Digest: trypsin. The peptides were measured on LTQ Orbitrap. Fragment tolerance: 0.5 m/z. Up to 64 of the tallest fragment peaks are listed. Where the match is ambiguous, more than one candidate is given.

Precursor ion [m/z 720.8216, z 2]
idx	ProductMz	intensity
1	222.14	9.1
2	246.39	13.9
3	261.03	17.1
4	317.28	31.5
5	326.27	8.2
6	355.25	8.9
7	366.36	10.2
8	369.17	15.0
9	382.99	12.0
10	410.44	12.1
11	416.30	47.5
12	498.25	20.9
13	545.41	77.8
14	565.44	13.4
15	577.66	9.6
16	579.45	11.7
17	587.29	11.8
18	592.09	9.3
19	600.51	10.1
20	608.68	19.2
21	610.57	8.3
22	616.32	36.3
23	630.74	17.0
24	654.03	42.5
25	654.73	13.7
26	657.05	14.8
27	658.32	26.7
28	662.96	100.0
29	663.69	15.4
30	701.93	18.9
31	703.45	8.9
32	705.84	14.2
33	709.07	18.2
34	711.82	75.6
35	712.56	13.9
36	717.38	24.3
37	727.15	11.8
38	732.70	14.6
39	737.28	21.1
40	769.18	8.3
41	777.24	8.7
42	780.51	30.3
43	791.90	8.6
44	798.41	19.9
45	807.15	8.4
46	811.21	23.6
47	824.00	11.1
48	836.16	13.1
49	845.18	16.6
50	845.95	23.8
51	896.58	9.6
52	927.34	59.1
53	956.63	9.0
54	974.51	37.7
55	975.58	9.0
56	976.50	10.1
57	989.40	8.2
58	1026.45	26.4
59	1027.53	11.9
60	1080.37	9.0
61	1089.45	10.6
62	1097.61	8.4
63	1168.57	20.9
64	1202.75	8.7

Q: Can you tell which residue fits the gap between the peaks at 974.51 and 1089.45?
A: That is a gap of 114.94, so it matches aspartate (D) (residue mass 115.03).

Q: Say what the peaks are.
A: 317.28: y(3) | 369.17: b(4)-H3PO4 | 416.30: y(4) | 498.25: b(5)-H3PO4 | 545.41: y(5) or y(10)²⁺ | 616.32: y(6) | 711.82: p-H2O²⁺ | 717.38: y(7) | 798.41: b(8)-H3PO4 | 927.34: b(9)-H3PO4 | 974.51: y(9) | 975.58: y(9) 13C | 1026.45: b(10)-H3PO4 | 1027.53: b(10)-H3PO4 13C | 1089.45: y(10) | 1097.61: b(11)-H3PO4 | 1168.57: b(12)-H3PO4 | 1202.75: y(11)

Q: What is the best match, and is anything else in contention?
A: AS(+79.97)LDEQTAEVAAR (prob. 0.99)

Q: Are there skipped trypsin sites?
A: The peptide contains none.

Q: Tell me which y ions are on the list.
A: y3, y4, y6, y7, y9, y10 and y11.

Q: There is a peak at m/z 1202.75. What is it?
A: m/z 1202.75, ion y(11), the last 11 residues (LDEQTAEVAAR), charge 1+.